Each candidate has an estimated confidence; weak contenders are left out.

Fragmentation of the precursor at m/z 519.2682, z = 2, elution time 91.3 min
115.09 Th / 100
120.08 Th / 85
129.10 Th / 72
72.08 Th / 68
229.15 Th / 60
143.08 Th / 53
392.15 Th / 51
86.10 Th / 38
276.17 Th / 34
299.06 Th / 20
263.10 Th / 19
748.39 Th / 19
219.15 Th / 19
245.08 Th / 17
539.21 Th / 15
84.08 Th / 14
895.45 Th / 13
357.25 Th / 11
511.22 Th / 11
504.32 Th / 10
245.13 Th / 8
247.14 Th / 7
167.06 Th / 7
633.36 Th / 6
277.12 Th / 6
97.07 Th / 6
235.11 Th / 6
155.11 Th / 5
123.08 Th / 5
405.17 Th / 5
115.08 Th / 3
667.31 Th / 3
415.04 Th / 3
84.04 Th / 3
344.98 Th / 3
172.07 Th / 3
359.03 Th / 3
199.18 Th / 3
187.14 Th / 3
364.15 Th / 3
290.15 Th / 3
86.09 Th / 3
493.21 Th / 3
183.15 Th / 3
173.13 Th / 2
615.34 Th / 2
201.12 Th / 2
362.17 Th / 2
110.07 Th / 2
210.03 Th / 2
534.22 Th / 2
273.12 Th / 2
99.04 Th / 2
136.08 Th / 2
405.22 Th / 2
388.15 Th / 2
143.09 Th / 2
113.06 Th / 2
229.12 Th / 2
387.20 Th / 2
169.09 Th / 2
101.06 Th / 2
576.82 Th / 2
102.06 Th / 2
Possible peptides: {"[Carbamyl]-VFDEFKPL": 0.99}
Chemical formula: C50H72N10O14
Calculated mass: 1036.5229 Da
Precursor mass error: -1.1 ppm
Matched intensity: 74%
Protein's organism: Homo sapiens
Neutral mass: 1036.522 Da
Order not shown by the fragments: P7-L8
Ions assigned: a1 (115.09), imm(F) (120.08), imm(V) (72.08), y2 (229.15), b1 (143.08), int. FDE (392.15), imm(L/I) (86.10), int. FK (276.17), int. FD (263.10), y6 (748.39), int. DE (245.08), int. FDEF (539.21), imm(K-NH3) (84.08), y7 (895.45), y3 (357.25), y4 (504.32), y5 (633.36), int. EF (277.12), int. FD-CO (235.11), b3 (405.17), imm(E-H2O) (84.04), b2 (290.15), b4 (534.22), imm(E) (102.06)

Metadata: The sample originates from Homo sapiens. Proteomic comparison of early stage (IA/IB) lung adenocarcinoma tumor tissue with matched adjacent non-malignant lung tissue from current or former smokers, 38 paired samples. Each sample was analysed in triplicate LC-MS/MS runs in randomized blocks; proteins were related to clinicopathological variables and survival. Experimental condition: material: lung tissue; clinical group: lung adenocarcinoma tumor; method: nanoLC-MS/MS, Q Exactive Plus, data-dependent, label-free. Which fragmentation method? HCD.